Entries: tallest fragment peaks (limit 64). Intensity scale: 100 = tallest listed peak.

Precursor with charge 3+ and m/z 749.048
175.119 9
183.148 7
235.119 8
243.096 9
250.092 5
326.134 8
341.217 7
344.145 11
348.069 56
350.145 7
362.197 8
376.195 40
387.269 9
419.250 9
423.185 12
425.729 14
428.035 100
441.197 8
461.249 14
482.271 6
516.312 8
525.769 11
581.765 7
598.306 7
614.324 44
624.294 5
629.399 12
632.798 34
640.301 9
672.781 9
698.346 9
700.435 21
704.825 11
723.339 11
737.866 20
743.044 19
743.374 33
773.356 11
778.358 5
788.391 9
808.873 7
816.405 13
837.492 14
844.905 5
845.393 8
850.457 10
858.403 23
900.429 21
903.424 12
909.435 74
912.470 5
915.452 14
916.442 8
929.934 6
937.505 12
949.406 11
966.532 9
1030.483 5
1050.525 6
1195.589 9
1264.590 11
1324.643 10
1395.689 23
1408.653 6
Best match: RSGVVDHVAENDEHALEIVR (99%)
Chemical formula: C94H153N31O33; Theoretical neutral mass: 2244.1247 Da; Bond coverage: 12 of 19; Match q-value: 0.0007; Protein: Methylcrotonyl-CoA carboxylase carboxyl transferase subunit (CCNA_02252, A0A0H3CBL1); Precursor neutral mass: 2244.122 Da; Residues the ladder does not order: R1-D6, N11-D12, I18-V19
Peak identities: 175.119 y1 +R, 387.269 y3 +IV, 516.312 y4 +E, 629.399 y5 +L, 700.435 y6 +A, 837.492 y7 +H, 419.250 y7^2, 966.532 y8 +E, 598.306 y10^2 +ND, 1324.643 y11 +E, 1395.689 y12 +A, 698.346 y12^2, 816.405 y14^2 +HV, 614.324 b6, 376.195 b7^2 +H, 850.457 b8 +V, 425.729 b8^2, 461.249 b9^2 +A, 1050.525 b10 +E, 525.769 b10^2, 640.301 b12^2 +ND, 1408.653 b13 +E, 704.825 b13^2, 773.356 b14^2 +H, 808.873 b15^2 +A, 929.934 b17^2 +LE, 482.271 b5-NH3, 743.044 prec-H2O^3, 743.374 prec-NH3^3

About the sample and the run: Sample: Caulobacter vibrioides NA1000. Cleavage enzyme: trypsin. Acquisition details: instrument Q Exactive, fragmentation HCD.